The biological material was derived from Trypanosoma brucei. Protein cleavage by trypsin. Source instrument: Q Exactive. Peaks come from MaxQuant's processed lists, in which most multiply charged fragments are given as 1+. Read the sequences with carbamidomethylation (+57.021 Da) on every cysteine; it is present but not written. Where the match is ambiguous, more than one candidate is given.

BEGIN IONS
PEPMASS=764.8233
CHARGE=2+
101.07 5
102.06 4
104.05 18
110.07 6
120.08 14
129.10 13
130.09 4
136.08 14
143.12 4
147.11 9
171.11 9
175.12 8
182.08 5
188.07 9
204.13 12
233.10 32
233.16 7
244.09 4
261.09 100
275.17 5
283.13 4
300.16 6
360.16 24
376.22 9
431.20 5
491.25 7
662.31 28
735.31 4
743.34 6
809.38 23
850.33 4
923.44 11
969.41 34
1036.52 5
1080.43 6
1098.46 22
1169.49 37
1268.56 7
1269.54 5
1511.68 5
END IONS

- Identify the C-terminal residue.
  The residue is lysine (K).

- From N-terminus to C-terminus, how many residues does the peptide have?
  14 residues.

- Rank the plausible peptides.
  MEVAECFGNDTAGK
Confidence: confident, 99%

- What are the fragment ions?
  147.11: y1 +K
204.13: y2 +G
275.17: y3 +A
376.22: y4 +T
491.25: y5 +D
662.31: y7 +GN
809.38: y8 +F
969.41: y9 +C
1098.46: y10 +E
1169.49: y11 +A
1268.56: y12 +V
261.09: b2 +ME
360.16: b3 +V
431.20: b4 +A
129.10: y1-H2O
130.09: y1-NH3
233.10: a2
143.12: internal-VA-CO
171.11: internal-VA
300.16: internal-EVA
102.06: immonium E
104.05: immonium M
120.08: immonium F

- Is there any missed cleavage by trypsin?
  None.

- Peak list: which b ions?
  b2, b3 and b4.

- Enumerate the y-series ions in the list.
  y1, y2, y3, y4, y5, y7, y8, y9, y10, y11 and y12.